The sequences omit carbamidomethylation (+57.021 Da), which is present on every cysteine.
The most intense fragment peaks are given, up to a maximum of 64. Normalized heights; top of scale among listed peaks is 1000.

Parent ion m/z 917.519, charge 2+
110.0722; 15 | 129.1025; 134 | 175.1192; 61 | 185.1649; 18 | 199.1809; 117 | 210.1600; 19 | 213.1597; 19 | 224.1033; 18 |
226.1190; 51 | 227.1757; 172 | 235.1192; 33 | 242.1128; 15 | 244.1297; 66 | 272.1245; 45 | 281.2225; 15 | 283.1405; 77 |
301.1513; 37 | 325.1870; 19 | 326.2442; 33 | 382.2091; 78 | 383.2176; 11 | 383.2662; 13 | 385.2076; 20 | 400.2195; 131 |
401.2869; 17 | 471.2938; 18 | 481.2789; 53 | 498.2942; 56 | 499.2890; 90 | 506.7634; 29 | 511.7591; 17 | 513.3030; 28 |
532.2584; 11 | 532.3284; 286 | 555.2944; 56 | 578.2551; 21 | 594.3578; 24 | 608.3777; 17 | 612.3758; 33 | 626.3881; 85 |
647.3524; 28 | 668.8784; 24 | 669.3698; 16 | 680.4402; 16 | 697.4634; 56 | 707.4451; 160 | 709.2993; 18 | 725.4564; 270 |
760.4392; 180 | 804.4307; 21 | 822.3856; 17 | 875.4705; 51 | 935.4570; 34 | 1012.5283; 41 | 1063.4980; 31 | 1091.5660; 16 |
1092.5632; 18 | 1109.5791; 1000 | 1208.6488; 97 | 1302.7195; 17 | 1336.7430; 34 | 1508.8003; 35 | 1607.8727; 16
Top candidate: LLVGDKVPHDLDMLLR (99%)
Modified residues: none; Formula: C82H140N22O23S; Intensity explained: 81%; Cleavages seen: 13 of 15; Protein's organism: Homo sapiens; Observed mass: 1833.023 Da; Order not shown by the fragments: none
Interpreted peaks: {"1109.5791": "y9", "532.3284": "y4", "725.4564": "b7", "760.4392": "y6", "227.1757": "b2", "707.4451": "b7-H2O", "400.2195": "internal VGDK", "199.1809": "a2", "1208.6488": "y10", "626.3881": "b6", "244.1297": "internal DK", "175.1192": "y1", "697.4634": "a7", "498.2942": "b5", "555.2944": "y9++", "875.4705": "y7", "272.1245": "internal VGD", "1012.5283": "y8", "301.1513": "internal GDK", "1508.8003": "y13", "1336.7430": "y11", "326.2442": "b3", "235.1192": "internal PH", "506.7634": "y8++", "647.3524": "y5", "668.8784": "y11++", "804.4307": "y14++", "578.2551": "internal PHDLD", "385.2076": "internal LVGD", "213.1597": "internal LV", "185.1649": "internal LV-CO", "709.2993": "internal PHDLDM", "1092.5632": "y9-NH3", "1302.7195": "b12", "608.3777": "b6-H2O", "401.2869": "y3", "1091.5660": "y9-H2O", "1607.8727": "y14", "110.0722": "H immonium", "383.2662": "b4"}

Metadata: Source species: Homo sapiens. Fragmentation used: HCD.